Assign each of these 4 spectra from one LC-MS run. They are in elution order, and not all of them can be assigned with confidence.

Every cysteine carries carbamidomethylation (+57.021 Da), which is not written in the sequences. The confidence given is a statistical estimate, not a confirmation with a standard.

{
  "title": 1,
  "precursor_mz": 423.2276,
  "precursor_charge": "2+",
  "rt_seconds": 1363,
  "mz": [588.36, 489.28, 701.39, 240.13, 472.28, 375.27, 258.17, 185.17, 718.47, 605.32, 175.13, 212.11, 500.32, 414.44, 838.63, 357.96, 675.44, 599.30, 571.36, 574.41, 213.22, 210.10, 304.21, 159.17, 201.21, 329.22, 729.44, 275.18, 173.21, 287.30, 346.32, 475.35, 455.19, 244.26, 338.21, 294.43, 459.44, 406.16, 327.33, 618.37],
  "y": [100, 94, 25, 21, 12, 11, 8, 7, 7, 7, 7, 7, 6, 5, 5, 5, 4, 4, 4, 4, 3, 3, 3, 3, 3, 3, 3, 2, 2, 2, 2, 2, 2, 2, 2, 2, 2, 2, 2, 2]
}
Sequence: GSLVNAER - 0.98
Calculated mass: 844.4403 Da
Assigned peaks: y1 (175.13); y2 (304.21); y3 (375.27); y4 (489.28); y5 (588.36); y6 (701.39); b3 (258.17); y4-NH3 (472.28); y5-NH3 (571.36); b3-H2O (240.13); a4 (329.22); precursor-H2O++ (414.44)

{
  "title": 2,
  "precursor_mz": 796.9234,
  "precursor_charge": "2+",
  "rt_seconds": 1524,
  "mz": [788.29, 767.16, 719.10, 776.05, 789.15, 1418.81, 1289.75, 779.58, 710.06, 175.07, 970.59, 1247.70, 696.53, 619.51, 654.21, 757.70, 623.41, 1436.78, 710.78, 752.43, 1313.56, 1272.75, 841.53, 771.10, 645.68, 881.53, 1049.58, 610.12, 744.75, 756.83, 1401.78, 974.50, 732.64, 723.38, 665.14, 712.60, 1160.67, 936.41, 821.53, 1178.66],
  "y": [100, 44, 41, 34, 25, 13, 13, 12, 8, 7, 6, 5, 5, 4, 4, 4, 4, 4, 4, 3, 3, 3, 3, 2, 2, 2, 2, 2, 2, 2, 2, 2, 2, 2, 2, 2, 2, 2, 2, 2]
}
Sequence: LLETVREEYRER - 0.85
Calculated mass: 1591.8318 Da
Assigned peaks: y1 (175.07); y4 (623.41); y5 (752.43); y6 (881.53); y9++ (619.51); b6 (712.60); b7 (841.53); b8 (970.59); b10 (1289.75); b11 (1418.81); b11++ (710.06); b10-NH3 (1272.75); b11-NH3 (1401.78); precursor-H2O++ (788.29)

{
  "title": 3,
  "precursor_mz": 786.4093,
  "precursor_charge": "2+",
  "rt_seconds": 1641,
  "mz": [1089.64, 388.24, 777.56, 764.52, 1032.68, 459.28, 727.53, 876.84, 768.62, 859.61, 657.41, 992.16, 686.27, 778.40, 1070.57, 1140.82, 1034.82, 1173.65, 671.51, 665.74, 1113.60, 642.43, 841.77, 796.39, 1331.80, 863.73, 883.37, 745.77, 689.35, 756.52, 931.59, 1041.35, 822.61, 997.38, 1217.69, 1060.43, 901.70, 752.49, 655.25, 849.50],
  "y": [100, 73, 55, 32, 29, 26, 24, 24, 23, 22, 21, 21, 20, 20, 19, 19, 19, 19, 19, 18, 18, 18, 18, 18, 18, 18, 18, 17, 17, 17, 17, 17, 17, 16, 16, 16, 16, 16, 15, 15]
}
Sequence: no confident match

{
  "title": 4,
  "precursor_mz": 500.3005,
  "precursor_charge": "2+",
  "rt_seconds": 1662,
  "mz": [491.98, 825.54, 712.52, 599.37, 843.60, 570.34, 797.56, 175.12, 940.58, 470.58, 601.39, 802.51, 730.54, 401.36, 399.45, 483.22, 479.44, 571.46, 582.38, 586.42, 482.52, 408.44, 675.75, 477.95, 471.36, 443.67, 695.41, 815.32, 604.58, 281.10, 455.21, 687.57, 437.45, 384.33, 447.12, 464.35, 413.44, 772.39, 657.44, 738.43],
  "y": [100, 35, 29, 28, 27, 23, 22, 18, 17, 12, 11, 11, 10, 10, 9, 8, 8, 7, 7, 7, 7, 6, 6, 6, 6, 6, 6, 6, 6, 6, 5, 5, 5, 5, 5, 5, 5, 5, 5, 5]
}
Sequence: RLEAELLR - 0.98
Calculated mass: 998.5873 Da
Assigned peaks: y1 (175.12); y3 (401.36); y5 (601.39); y6 (730.54); y7 (843.60); b3 (399.45); b5 (599.37); b6 (712.52); b7 (825.54); y3-NH3 (384.33); b5-NH3 (582.38); b6-NH3 (695.41); a7 (797.56)

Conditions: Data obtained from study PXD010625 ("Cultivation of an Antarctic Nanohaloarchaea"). The study cultivates the Antarctic nanohaloarchaeon Candidatus Nanohaloarchaeum antarcticus and shows it depends on the haloarchaeal host Halorubrum lacusprofundi. Proteomics of an enrichment co-culture rich in the nanohaloarchaeon assessed its metabolic pathways and the very large SPEARE protein. Protein from one culture was separated by gel electrophoresis into molecular-weight slices, and each slice was analysed. Cell pellet bead-beaten in RIPA buffer; proteins separated on 3-8% Tris-acetate gel, silver-stained, sliced by size range, reduced, alkylated, trypsin-digested in gel; nanoLC-MS/MS on Orbitrap Fusion Lumos. Sample details: run type: fraction series; organism: Candidatus Nanohaloarchaeum antarcticus with Halorubrum lacusprofundi (enrichment co-culture); material: cells (whole cell protein extract); extract: SDS-PAGE gel slice, in-gel trypsin digest; fraction: gel slice 95-175 kDa. The digestion used trypsin. Which instrument? Orbitrap Fusion Lumos. Expect fragment mass errors of up to 0.5 m/z.